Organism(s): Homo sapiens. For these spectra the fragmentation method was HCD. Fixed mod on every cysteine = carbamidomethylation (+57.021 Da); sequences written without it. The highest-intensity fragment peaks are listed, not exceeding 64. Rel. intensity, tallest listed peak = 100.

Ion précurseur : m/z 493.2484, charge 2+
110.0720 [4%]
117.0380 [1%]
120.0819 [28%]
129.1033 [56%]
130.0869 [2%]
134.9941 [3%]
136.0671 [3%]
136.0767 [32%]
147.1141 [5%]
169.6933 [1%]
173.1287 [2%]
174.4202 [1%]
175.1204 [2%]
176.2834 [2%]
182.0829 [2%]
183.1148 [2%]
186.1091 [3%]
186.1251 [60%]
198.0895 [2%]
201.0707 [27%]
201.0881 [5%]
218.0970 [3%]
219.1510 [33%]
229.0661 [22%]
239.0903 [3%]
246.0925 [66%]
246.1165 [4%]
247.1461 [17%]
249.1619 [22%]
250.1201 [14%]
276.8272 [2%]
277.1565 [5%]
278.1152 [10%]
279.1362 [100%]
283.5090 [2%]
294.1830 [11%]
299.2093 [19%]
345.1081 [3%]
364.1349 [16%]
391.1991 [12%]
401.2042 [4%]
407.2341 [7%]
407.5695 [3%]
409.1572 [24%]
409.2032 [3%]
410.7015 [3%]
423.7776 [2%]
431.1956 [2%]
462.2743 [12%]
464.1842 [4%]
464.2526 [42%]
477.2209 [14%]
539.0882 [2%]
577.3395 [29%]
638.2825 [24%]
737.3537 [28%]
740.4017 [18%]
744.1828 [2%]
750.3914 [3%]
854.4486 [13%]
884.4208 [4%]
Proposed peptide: MNYLGKPY
Certainty: 0.99
PTMs: none | Elemental formula: C46H68N10O12S | Calculated mass: 984.4739 Da | Share of listed intensity explained: 60% | Bond coverage: 7 of 7 | Taxon: Homo sapiens | Precursor neutral mass: 984.482 Da | Residues the ladder does not order: none
Assignments:
110.0720 [4%] none
117.0380 [1%] none
120.0819 [28%] none
129.1033 [56%] none
130.0869 [2%] none
134.9941 [3%] none
136.0671 [3%] none
136.0767 [32%] immonium Y
147.1141 [5%] none
169.6933 [1%] none
173.1287 [2%] none
174.4202 [1%] none
175.1204 [2%] none
176.2834 [2%] none
182.0829 [2%] y1+
183.1148 [2%] none
186.1091 [3%] none
186.1251 [60%] int(GK)
198.0895 [2%] none
201.0707 [27%] none
201.0881 [5%] none
218.0970 [3%] a2+
219.1510 [33%] none
229.0661 [22%] b2-NH3+
239.0903 [3%] none
246.0925 [66%] b2+
246.1165 [4%] none
247.1461 [17%] none
249.1619 [22%] int(YL-CO)
250.1201 [14%] int(NY-CO)
276.8272 [2%] none
277.1565 [5%] int(YL)
278.1152 [10%] int(NY)
279.1362 [100%] y2+
283.5090 [2%] none
294.1830 [11%] none
299.2093 [19%] int(LGK)
345.1081 [3%] none
364.1349 [16%] none
391.1991 [12%] int(NYL)
401.2042 [4%] none
407.2341 [7%] y3+
407.5695 [3%] none
409.1572 [24%] b3+
409.2032 [3%] none
410.7015 [3%] none
423.7776 [2%] none
431.1956 [2%] none
462.2743 [12%] int(YLGK)
464.1842 [4%] none
464.2526 [42%] y4+
477.2209 [14%] none
539.0882 [2%] none
577.3395 [29%] y5+
638.2825 [24%] none
737.3537 [28%] none
740.4017 [18%] y6+
744.1828 [2%] none
750.3914 [3%] none
854.4486 [13%] y7+
884.4208 [4%] none